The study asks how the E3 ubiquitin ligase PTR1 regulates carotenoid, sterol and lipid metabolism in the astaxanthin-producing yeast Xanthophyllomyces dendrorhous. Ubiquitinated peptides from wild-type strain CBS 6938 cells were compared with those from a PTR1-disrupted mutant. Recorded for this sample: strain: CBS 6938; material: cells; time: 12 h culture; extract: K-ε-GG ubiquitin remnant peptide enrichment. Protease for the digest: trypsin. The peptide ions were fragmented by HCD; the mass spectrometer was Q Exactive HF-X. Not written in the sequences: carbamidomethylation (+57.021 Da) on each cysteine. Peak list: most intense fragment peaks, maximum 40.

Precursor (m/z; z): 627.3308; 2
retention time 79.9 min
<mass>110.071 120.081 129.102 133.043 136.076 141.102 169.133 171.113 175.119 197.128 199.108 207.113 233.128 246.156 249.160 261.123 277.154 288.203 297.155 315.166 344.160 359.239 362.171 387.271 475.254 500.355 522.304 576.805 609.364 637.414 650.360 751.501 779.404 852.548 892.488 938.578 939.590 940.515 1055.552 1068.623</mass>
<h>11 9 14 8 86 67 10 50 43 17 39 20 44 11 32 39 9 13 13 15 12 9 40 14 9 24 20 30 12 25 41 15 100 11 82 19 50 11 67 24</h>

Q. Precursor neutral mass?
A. 1252.647 Da = 2 × (m/z − 1.00728).

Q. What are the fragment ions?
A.
- 779.40: y6
- 136.08: Imm-Y
- 892.49: y7
- 1055.55: y8
- 171.11: a2
- 233.13: PY-CO internal
- 175.12: y1
- 650.36: y5
- 362.17: b3
- 199.11: b2
- 261.12: PY internal
- 249.16: YI-CO internal
- 576.81: y9++
- 522.30: y4
- 344.16: b3-H2O
- 246.16: y2
- 277.15: YI internal
- 359.24: y3
- 475.25: b4

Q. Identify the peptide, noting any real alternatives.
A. TPYIEQYLAR
Assignment confidence: near certain, 99%

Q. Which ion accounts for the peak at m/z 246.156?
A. The peak at m/z 246.156 is y2: the last 2 residues (AR), charge 1+.